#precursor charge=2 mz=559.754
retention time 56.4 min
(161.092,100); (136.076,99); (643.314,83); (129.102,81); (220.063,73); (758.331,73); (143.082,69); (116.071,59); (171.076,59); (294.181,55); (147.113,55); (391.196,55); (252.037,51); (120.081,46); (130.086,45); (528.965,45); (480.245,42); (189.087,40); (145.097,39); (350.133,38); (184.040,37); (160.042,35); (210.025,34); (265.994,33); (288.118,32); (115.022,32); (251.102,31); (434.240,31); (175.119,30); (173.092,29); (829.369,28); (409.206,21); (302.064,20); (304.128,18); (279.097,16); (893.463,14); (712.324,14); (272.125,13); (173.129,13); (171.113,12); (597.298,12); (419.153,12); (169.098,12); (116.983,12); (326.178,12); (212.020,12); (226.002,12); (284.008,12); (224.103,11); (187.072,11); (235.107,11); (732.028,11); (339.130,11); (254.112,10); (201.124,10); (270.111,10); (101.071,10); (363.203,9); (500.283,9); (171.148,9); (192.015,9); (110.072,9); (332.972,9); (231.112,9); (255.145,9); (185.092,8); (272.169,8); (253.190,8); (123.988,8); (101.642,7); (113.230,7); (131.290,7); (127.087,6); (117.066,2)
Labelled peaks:
mz,ion
147.113,y1+
294.181,y2+
409.206,y3+
480.245,y4+
643.314,y5+
758.331,y6+
829.369,y7+
189.087,b2+
129.102,y1-H2O+
130.086,y1-NH3+
391.196,y3-H2O+
171.076,b2-H2O+
272.125,b3-H2O+
161.092,a2+
145.097,int TA-CO
173.092,int TA
187.072,int AD
235.107,int YA
251.102,int DY-CO
279.097,int DY
288.118,int TAD
350.133,int ADY
120.081,immonium F
136.076,immonium Y
Peptide: TSTADYAS[Formyl]FK
Assignment confidence: highly likely, 90%
Next best: none
Molecular formula: C49H71N11O19 | Monoisotopic mass: 1117.4928 Da | Matched intensity: 54% | Backbone bonds with an ion: 8 of 9 | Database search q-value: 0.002 | Observed mass: 1117.493 Da | Stretches of unproven order: T1-S2

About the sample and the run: The protease used was trypsin. Spectra from Q Exactive HF.